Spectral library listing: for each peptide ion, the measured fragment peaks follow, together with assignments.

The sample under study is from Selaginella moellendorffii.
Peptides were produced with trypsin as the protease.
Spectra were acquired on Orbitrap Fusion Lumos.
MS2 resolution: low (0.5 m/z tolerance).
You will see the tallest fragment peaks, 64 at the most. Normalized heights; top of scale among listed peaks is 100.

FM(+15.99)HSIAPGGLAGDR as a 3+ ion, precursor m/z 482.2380
[288.23, 4]
[309.32, 8]
[338.65, 5]
[347.32, 22] [y3]
[352.51, 6]
[353.73, 7]
[371.88, 100] [y8++]
[372.88, 6]
[374.26, 6]
[382.52, 5]
[387.32, 7]
[396.33, 5]
[400.67, 9]
[401.55, 7]
[407.42, 17] [y9++]
[410.42, 8]
[418.39, 28] [y4]
[419.39, 5] [y4 isotope]
[444.37, 9]
[454.93, 7]
[455.76, 9]
[457.95, 14] [b9++]
[459.02, 4]
[461.32, 5]
[462.31, 21]
[463.35, 15]
[464.23, 21] [y10++]
[465.06, 11]
[467.50, 6]
[470.22, 23]
[471.10, 12]
[472.16, 11]
[473.03, 69]
[473.77, 21]
[474.37, 9]
[475.75, 16]
[476.61, 6]
[500.52, 9]
[505.63, 6]
[514.54, 54] [b10++]
[536.16, 5]
[549.99, 55] [b11++]
[577.14, 22]
[578.10, 13]
[588.47, 5] [y6]
[604.71, 7]
[609.15, 17]
[614.57, 8]
[626.37, 9]
[627.35, 8]
[630.32, 5]
[632.52, 6] [b5]
[645.47, 10] [y7]
[646.58, 5] [y7 isotope]
[688.48, 6]
[703.51, 42] [b6]
[704.46, 21] [b6 isotope]
[705.57, 18]
[706.47, 13]
[739.59, 5]
[742.64, 8] [y8]
[750.63, 5]
[772.49, 5]
[804.58, 4]
Match confidence: 99%

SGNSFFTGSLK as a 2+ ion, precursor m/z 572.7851
[313.26, 5]
[346.28, 5] [b4]
[404.43, 5] [y4]
[407.31, 6]
[442.42, 6]
[458.27, 5]
[475.21, 9] [b5-H2O]
[476.38, 5]
[484.27, 4]
[485.52, 4]
[487.52, 9]
[492.05, 5]
[493.17, 11] [b5]
[497.84, 5]
[501.05, 11] [y9++]
[505.34, 14] [y5]
[507.56, 4]
[509.12, 7]
[529.33, 6]
[545.64, 11]
[546.80, 4]
[550.52, 6]
[551.52, 6]
[554.40, 7]
[555.35, 19]
[557.88, 4]
[560.28, 15]
[561.27, 12]
[563.29, 19]
[564.12, 100] [p-H2O++]
[564.86, 21]
[566.12, 5]
[582.51, 4]
[622.27, 4] [b6-H2O]
[623.30, 4]
[635.82, 9]
[636.59, 13]
[643.48, 4]
[652.48, 36] [y6]
[653.55, 16] [y6 isotope]
[656.65, 5]
[661.47, 4]
[671.69, 10]
[672.53, 4]
[685.82, 5]
[686.82, 4]
[705.48, 14]
[706.44, 9]
[707.42, 7]
[725.39, 4]
[728.38, 4]
[741.49, 6] [b7]
[763.29, 6]
[764.20, 5]
[769.23, 5]
[799.60, 30] [y7]
[800.69, 15] [y7 isotope]
[817.74, 13]
[818.62, 4]
[886.68, 23] [y8]
[887.75, 8] [y8 isotope]
[902.67, 6]
[933.60, 5]
[1000.74, 4] [y9]
Match confidence: 99%

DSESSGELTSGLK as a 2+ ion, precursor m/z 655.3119
[361.14, 11]
[391.32, 10] [a4]
[396.30, 11]
[408.35, 12]
[423.35, 13]
[480.37, 16]
[481.41, 13]
[505.46, 24] [y5]
[525.56, 12]
[538.35, 13]
[539.29, 11]
[547.86, 13]
[553.53, 33]
[554.39, 21]
[555.45, 10]
[565.45, 15]
[566.37, 15]
[567.31, 11]
[583.51, 37]
[596.79, 11]
[597.61, 18]
[618.58, 29] [y6]
[619.57, 15] [y6 isotope]
[622.11, 13]
[623.11, 15]
[628.01, 33]
[629.02, 19]
[632.06, 18]
[633.29, 10]
[634.41, 23]
[635.28, 11]
[637.29, 93]
[638.17, 53]
[640.26, 23]
[641.27, 12]
[643.22, 95]
[644.21, 40]
[645.71, 100]
[646.35, 77] [p-H2O++]
[647.00, 51]
[721.66, 23]
[743.43, 10]
[747.66, 14] [y7]
[752.70, 11]
[769.45, 18]
[770.45, 45]
[771.49, 31]
[776.70, 10]
[800.88, 19]
[804.64, 47] [y8]
[805.55, 26]
[826.77, 17]
[827.74, 14]
[884.66, 20]
[885.51, 35]
[886.53, 42]
[887.61, 22]
[891.66, 38] [y9]
[892.76, 17] [y9 isotope]
[906.65, 17] [b9]
[908.94, 15]
[978.73, 46] [y10]
[979.77, 25] [y10 isotope]
[1163.73, 14] [b12]
Match confidence: 99%

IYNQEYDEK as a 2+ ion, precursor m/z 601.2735
[519.34, 8] [b4]
[523.39, 5]
[524.98, 11]
[530.07, 5]
[530.90, 69]
[532.03, 6]
[534.59, 6]
[538.64, 5]
[543.57, 7]
[544.83, 10] [y8++]
[547.48, 6]
[548.65, 5]
[550.78, 7]
[551.89, 19]
[552.96, 7]
[554.17, 7]
[558.62, 6]
[565.43, 7]
[566.47, 9]
[568.60, 11]
[569.34, 7]
[570.18, 6]
[571.09, 7]
[572.25, 6]
[573.98, 6]
[574.97, 21]
[575.73, 6]
[576.67, 10]
[578.48, 11]
[579.71, 14]
[580.95, 18]
[581.92, 11]
[582.72, 15]
[583.66, 36]
[584.62, 100]
[585.32, 48]
[586.57, 11]
[587.62, 10]
[588.67, 27]
[589.51, 24]
[590.62, 15]
[592.00, 76] [p-H2O++]
[592.92, 54]
[594.67, 12]
[617.60, 6]
[621.58, 7]
[648.21, 6] [b5]
[660.48, 7]
[661.95, 16]
[678.38, 28]
[683.57, 8]
[698.03, 33]
[699.18, 8]
[742.53, 5]
[761.48, 5]
[795.74, 35]
[796.58, 7]
[811.60, 9]
[864.46, 6]
[889.69, 7]
[925.57, 29] [y7]
[926.62, 14] [y7 isotope]
[957.62, 6]
[1055.68, 6]
Match confidence: 99%

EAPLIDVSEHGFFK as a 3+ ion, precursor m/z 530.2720
[187.23, 2]
[280.16, 1]
[365.34, 2]
[393.36, 5] [b4-H2O]
[426.49, 10] [y7++]
[463.95, 100] [y12+++]
[476.00, 6] [y8++]
[478.39, 3]
[479.39, 1]
[498.56, 1]
[499.47, 1]
[506.40, 23] [b5-H2O]
[507.42, 6] [b5-H2O isotope]
[508.38, 1]
[518.67, 1]
[533.54, 4] [y9++]
[590.12, 17] [y10++]
[591.08, 3]
[621.48, 1]
[635.49, 2] [y5]
[646.65, 4] [y11++]
[647.52, 1]
[695.22, 15] [y12++]
[696.10, 4]
[720.53, 1]
[764.53, 1]
[851.58, 5] [y7]
[852.59, 3] [y7 isotope]
Match confidence: 99%

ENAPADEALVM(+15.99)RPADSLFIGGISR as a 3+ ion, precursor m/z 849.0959
[489.48, 8] [y5]
[500.64, 4]
[602.59, 7]
[695.16, 19] [y13++]
[709.41, 5]
[723.51, 4]
[737.66, 4]
[738.71, 6]
[744.80, 92] [y21+++]
[746.88, 4]
[748.59, 5]
[749.61, 13] [y7]
[750.70, 6] [y7 isotope]
[762.89, 4]
[763.83, 4]
[767.42, 5]
[768.44, 30] [y14++ or y22+++]
[769.18, 22]
[780.64, 13]
[815.38, 5]
[816.46, 5]
[818.08, 25] [y15++]
[818.76, 22]
[819.75, 5]
[821.89, 11]
[827.33, 8]
[828.21, 5]
[829.54, 9]
[830.89, 13]
[831.67, 10]
[833.58, 6]
[834.66, 6]
[836.18, 6]
[837.45, 16]
[838.53, 7]
[839.51, 6]
[840.53, 5]
[874.78, 15] [y16++]
[876.66, 6]
[890.65, 8]
[893.66, 6]
[910.34, 30] [y17++]
[911.44, 7]
[925.67, 4]
[949.67, 5] [y9]
[963.78, 5]
[972.91, 5]
[974.97, 19] [y18++]
[992.77, 6]
[1029.33, 5]
[1032.45, 25] [y19++]
[1033.38, 5]
[1064.68, 5] [y10]
[1067.92, 9] [y20++]
[1100.46, 8]
[1101.28, 5]
[1103.91, 4]
[1116.52, 100] [y21++]
[1117.31, 32]
[1118.16, 4]
[1143.87, 5]
[1152.06, 14] [y22++]
[1152.76, 6]
[1232.91, 6]
Match confidence: 99%